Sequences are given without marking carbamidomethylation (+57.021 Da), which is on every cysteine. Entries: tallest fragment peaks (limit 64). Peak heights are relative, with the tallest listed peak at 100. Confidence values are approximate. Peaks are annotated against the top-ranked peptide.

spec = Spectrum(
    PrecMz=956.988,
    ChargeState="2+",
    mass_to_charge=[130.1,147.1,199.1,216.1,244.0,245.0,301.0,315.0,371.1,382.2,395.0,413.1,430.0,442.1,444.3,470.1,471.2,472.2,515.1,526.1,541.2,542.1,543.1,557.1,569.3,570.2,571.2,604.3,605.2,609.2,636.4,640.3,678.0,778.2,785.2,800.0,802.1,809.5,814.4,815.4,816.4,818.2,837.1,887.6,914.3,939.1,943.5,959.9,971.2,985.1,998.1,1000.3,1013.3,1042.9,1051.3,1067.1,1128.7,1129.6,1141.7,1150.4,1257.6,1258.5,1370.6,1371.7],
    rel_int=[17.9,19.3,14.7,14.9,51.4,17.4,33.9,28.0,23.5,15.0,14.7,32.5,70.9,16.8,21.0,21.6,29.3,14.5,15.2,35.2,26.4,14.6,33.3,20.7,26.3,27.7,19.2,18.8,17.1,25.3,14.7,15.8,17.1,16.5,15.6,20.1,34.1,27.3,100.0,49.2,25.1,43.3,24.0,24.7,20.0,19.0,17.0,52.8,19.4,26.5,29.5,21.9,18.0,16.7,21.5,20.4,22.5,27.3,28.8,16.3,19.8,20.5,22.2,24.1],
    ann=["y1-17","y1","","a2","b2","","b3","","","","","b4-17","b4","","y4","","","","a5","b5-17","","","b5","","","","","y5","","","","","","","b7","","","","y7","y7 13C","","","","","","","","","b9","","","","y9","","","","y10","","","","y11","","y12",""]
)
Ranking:
#1 DQGEILEDAQPICVVVK (prob. 0.99)
Chemical formula: C82H137N21O29S; Calculated mass: 1911.9612 Da; Intensity explained: 39%; Backbone bonds with an ion: 12 of 16; Protein: Uncharacterized protein (Tery_3817, Q10Y13); Residues: 49-65; Species: Trichodesmium erythraeum; Observed mass: 1911.961 Da; Order not fixed by the main ion series: D1-Q2, P11-I12

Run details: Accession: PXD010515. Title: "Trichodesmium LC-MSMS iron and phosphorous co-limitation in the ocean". The biological material was derived from Trichodesmium erythraeum IMS101. The sample: strain: IMS101. The proteins underwent trypsin digestion. Spectra from Orbitrap Fusion. The fragment scans are low resolution (about ±0.5 m/z).